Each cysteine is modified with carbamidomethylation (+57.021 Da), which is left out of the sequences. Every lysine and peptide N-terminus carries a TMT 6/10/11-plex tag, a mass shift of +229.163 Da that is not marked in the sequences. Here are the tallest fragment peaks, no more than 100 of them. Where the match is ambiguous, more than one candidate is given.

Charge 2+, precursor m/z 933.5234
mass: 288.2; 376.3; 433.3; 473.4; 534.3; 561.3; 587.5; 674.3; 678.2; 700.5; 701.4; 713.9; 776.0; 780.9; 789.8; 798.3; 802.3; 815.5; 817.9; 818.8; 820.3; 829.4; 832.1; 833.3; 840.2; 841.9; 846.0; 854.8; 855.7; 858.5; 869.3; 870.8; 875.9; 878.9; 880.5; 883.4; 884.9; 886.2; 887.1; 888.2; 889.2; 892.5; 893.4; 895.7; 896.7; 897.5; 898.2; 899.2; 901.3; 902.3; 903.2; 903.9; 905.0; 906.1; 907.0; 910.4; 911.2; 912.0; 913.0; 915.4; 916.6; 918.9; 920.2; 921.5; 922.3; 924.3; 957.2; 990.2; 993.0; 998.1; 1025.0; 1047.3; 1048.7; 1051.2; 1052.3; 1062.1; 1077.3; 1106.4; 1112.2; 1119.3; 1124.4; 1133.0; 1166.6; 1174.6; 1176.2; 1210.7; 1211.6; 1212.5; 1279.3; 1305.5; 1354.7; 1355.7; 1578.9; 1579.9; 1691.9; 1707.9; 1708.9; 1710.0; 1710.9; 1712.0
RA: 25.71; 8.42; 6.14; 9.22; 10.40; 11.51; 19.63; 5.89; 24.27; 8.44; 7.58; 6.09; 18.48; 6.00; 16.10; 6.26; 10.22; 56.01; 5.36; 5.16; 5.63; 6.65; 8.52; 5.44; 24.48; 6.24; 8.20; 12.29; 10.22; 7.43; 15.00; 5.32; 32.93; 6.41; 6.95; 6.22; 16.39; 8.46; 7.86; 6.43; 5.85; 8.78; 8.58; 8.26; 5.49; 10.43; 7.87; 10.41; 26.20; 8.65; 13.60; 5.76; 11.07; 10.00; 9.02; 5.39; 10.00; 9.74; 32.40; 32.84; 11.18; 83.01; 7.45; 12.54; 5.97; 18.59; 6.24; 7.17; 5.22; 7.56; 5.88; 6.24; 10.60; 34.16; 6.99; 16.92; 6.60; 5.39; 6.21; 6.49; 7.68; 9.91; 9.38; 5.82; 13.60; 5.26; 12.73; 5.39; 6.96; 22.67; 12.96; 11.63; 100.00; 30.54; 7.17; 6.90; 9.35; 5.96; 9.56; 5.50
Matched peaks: y2 = 288.2 | y5 = 561.3 | y9 = 1051.2 | y10 = 1166.6 | b1 = 587.5 | b2 = 700.5 | b3 = 815.5 | b7 = 1305.5 | b10 = 1578.9 | b11 = 1691.9 | parent-H2O^2 = 924.3 | y9 iso1 = 1052.3 | b10 iso1 = 1579.9
Leading candidate: KLDDFVETGDIR
Assignment confidence: confident
Modified residues: only the fixed ones
Chemical formula: C77[13C]8H138N18[15N]2O26
Monoisotopic mass: 1865.0300 Da
Error: +1.2 ppm
Matched intensity: 27%
Source protein: Lysosome membrane protein 2 (SCARB2, Q14108)
Residues: 391-402
Species: Homo sapiens

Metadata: Organism of origin: Homo sapiens. Experimental condition: run type: fraction series; material: hiPSC-derived pancreatic endocrine cells and adult pancreatic islets (mixed in TMT pool); extract: basic pH reversed-phase peptide fraction. Peptides were produced with trypsin as the protease. Recorded with CID fragmentation (instrument: Orbitrap Fusion). The fragment scans are low resolution (about ±0.5 m/z).